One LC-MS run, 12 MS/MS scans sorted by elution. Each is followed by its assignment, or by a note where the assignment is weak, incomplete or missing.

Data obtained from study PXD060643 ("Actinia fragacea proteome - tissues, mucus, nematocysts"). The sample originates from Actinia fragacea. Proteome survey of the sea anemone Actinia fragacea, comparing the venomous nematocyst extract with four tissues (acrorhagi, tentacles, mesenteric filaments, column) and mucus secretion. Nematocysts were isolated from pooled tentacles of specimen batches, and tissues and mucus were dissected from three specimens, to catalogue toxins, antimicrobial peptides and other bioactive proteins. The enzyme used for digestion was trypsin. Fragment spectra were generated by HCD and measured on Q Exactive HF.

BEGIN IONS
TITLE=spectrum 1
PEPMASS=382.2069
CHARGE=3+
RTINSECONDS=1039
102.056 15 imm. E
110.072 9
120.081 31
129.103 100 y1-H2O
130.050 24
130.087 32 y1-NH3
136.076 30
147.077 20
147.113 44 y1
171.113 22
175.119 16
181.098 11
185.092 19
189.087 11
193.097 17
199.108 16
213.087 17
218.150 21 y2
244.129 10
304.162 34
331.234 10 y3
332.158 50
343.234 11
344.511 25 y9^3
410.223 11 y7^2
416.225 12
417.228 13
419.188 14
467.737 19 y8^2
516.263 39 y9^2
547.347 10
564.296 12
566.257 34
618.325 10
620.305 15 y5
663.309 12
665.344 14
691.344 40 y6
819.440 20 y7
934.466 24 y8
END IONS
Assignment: LPDKAC(+57.02)ELAK
Conf.: firm
Share of listed intensity explained: 46%

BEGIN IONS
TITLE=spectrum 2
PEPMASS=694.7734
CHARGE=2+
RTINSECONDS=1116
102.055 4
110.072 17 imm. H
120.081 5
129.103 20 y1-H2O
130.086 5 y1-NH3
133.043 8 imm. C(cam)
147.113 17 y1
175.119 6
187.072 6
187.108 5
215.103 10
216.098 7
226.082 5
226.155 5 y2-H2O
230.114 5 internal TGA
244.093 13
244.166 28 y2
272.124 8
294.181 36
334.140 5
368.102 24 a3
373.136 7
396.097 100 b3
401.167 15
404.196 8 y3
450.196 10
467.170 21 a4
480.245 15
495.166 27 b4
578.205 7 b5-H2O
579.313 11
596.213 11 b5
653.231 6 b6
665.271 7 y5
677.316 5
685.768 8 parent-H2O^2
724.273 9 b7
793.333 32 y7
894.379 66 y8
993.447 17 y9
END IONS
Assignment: C(+39.99)DHVTGAC(+57.02)TC(+57.02)PK
Conf.: fair

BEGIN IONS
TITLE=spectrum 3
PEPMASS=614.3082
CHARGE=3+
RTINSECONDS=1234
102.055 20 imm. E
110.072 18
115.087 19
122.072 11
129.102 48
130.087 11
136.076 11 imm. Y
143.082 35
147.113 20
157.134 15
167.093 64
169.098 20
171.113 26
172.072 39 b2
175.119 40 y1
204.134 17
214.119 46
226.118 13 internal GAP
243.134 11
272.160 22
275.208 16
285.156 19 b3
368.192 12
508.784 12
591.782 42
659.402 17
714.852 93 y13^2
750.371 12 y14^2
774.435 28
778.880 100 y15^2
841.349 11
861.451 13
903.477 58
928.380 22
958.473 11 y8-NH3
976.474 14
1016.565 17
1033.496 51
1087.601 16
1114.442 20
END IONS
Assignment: NGIGAPANGNPPRGEYTR
Conf.: good
Share of listed intensity explained: 33%

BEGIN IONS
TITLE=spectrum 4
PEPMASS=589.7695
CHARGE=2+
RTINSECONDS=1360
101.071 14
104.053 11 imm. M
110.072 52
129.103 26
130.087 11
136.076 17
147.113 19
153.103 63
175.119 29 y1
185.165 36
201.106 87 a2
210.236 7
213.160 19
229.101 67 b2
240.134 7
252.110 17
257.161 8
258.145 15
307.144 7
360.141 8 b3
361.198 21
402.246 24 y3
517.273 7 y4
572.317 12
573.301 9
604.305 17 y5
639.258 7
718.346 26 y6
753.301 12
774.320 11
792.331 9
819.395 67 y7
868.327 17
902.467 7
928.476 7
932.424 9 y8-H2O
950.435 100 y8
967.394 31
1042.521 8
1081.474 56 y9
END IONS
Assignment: PMMTNSDLNR
Conf.: firm
Share of listed intensity explained: 52%

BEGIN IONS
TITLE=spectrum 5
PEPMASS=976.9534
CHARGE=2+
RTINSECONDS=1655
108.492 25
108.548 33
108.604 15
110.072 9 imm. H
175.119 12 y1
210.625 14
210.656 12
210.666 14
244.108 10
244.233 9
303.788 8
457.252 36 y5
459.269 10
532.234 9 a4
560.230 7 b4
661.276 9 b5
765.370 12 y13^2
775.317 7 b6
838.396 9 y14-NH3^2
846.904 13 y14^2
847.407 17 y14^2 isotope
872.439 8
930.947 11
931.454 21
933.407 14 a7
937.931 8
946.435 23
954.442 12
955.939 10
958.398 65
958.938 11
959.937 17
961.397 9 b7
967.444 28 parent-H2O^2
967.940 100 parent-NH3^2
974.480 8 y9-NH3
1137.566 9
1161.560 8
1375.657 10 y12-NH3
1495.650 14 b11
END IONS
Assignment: VC(+57.02)YHTNWSQYRPGAGR isolated at M+1
Conf.: firm
Share of listed intensity explained: 48%

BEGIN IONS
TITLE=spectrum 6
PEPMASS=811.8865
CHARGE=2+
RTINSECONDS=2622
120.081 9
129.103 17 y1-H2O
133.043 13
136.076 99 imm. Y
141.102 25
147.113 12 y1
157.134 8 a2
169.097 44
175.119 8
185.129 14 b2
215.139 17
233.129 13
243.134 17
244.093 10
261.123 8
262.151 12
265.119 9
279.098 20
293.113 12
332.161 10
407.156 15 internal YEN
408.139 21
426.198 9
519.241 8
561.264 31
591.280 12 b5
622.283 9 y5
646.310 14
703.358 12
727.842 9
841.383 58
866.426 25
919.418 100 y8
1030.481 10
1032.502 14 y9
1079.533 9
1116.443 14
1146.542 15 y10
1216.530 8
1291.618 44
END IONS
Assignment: IAYENLPAEMNTEK
Conf.: good
Share of listed intensity explained: 39%

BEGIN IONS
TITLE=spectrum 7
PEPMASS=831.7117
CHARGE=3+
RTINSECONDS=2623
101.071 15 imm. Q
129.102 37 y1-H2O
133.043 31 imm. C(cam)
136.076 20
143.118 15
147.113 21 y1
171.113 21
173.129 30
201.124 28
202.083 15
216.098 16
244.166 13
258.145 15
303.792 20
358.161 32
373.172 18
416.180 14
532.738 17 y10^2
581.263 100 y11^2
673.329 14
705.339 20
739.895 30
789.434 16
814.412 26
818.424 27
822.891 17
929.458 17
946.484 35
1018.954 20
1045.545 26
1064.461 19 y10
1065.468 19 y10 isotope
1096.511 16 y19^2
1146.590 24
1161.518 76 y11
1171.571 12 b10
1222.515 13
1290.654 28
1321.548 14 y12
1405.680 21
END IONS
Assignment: DKGLENLC(+57.02)QLC(+57.02)PPESQC(+57.02)AASSK isolated at M+1
Conf.: tentative

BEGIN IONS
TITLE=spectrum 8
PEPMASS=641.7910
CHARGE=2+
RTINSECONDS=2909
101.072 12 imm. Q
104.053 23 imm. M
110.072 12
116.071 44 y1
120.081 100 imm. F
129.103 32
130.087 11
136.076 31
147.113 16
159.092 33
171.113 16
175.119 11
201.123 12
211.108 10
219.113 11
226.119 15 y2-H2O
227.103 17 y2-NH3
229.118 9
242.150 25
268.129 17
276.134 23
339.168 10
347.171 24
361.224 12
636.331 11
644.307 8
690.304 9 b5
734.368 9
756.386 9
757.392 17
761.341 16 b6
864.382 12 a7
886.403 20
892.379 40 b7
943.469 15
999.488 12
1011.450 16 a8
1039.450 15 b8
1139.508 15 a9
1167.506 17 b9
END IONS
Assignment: FRC(+57.02)PEAMFQP
Conf.: firm
Share of listed intensity explained: 46%

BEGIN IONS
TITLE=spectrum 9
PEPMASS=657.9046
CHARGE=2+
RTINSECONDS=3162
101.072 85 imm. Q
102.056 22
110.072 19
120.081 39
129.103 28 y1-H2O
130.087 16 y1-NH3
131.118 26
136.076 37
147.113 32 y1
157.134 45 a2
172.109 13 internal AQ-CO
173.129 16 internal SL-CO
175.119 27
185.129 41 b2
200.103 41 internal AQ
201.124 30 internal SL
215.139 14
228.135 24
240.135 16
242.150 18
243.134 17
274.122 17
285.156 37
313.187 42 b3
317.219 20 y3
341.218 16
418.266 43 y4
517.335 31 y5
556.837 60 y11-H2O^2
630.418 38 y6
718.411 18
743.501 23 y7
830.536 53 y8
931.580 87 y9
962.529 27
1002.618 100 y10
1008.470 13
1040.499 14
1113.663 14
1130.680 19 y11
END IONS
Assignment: LAQATSLLVTGIK
Conf.: firm
Share of listed intensity explained: 67%

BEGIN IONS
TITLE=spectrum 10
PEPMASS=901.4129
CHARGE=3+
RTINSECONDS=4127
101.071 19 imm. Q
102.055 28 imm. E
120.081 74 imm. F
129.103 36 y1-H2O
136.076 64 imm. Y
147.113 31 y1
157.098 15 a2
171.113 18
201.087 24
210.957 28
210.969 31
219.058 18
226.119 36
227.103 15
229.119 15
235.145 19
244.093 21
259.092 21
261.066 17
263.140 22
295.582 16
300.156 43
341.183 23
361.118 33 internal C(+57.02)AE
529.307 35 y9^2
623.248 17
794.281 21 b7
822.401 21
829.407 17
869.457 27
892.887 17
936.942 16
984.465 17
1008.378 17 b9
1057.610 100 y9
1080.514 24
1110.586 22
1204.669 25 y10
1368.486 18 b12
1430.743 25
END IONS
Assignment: SPDDESYVDC(+57.02)AEEFPEIQAMIKK isolated at M+1
Conf.: good
Share of listed intensity explained: 47%

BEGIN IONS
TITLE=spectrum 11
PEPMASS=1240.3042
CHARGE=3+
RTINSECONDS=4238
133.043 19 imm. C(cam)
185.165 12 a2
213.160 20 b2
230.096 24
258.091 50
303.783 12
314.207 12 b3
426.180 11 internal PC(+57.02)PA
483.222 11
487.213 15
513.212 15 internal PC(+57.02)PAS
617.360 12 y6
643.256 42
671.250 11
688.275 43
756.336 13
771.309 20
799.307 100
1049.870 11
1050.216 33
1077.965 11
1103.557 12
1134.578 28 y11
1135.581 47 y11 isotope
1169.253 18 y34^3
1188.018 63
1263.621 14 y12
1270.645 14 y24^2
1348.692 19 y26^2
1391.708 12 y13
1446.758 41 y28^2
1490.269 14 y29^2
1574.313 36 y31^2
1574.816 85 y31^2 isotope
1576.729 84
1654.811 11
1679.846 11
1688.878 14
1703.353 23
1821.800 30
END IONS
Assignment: IVTPC(+57.02)PASPVGVLTTTSSATVTWQEPAFSDNVGVTK isolated at M+1
Conf.: good
Share of listed intensity explained: 40%

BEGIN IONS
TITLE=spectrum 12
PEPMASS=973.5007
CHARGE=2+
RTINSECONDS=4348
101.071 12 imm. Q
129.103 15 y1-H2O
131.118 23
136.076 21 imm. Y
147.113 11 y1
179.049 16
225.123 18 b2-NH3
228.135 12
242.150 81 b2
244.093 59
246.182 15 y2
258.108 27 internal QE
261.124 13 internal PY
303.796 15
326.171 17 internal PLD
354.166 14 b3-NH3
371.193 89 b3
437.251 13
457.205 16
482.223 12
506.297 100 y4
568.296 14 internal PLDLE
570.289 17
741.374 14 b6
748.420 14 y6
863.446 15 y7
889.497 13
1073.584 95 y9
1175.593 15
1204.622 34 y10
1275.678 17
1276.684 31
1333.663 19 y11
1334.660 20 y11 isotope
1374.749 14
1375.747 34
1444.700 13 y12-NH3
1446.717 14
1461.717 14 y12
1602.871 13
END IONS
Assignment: LQELQEMPLDLEPYVK isolated at M+1
Conf.: firm
Share of listed intensity explained: 67%